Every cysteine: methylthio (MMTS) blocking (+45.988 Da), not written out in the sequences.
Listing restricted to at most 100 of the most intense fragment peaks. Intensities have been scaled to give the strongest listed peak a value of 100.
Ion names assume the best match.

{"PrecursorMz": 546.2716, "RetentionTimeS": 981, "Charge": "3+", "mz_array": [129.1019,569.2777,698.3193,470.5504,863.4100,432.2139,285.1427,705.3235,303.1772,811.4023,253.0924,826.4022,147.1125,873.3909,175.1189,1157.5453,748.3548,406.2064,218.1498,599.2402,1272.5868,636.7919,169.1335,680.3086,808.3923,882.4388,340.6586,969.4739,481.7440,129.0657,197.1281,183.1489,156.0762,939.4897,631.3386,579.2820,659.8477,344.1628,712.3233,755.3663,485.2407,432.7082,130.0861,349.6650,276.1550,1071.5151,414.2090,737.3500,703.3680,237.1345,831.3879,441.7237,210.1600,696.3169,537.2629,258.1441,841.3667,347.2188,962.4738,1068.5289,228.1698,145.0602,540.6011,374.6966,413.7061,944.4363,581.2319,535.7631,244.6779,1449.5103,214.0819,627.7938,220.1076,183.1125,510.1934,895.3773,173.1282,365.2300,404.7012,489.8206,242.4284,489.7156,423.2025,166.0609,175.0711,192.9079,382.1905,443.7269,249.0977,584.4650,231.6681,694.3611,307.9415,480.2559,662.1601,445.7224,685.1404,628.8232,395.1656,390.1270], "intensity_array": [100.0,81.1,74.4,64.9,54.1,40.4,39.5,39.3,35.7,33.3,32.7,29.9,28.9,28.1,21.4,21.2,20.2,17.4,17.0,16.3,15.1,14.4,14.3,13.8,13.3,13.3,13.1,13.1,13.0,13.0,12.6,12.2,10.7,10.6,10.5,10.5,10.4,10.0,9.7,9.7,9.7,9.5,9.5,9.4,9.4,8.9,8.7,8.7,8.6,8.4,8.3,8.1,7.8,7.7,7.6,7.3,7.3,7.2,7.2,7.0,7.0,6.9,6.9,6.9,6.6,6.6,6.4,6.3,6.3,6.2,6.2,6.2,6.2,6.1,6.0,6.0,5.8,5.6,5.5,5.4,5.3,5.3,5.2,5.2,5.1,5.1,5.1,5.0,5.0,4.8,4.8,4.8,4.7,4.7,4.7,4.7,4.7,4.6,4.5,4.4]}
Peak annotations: y1 175.1189 | b2-H2O 210.1600 | b2 228.1698 | int VH 237.1345 | int HD 253.0924 | y4²⁺ 285.1427 | y2 303.1772 | y5-H2O²⁺ 340.6586 | b3-H2O 347.2188 | y5²⁺ 349.6650 | b3 365.2300 | int HEQ 395.1656 | b8-H2O²⁺ 404.7012 | y6²⁺ 406.2064 | b8²⁺ 413.7061 | y3-H2O 414.2090 | y3 432.2139 | y7²⁺ 441.7237 | y12³⁺ 470.5504 | b4 480.2559 | y8²⁺ 485.2407 | y9²⁺ 535.7631 | parent-NH3³⁺ 540.6011 | y4 569.2777 | y10²⁺ 579.2820 | y11-H2O²⁺ 627.7938 | y11²⁺ 636.7919 | y5-H2O 680.3086 | y12-H2O²⁺ 696.3169 | y5 698.3193 | y12²⁺ 705.3235 | b7-H2O 737.3500 | b7 755.3663 | b8-H2O 808.3923 | y6 811.4023 | b8 826.4022 | y7 882.4388 | b9 939.4897 | y8 969.4739 | b10 1068.5289 | y10 1157.5453 | y11 1272.5868
Ranked matches:
#1 KVHDSTSAIEHEQR (confidence 99%)
Modifications: none | Formula: C67H109N23O25 | Monoisotopic mass: 1635.7965 Da | Mass error: -2.2 ppm | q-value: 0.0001 | Measured neutral mass: 1635.793 Da

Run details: The specimen is from Marchantia polymorpha. The protein sample was treated with trypsin for digestion. Fragmentation by HCD; spectra measured on Orbitrap Exploris 480.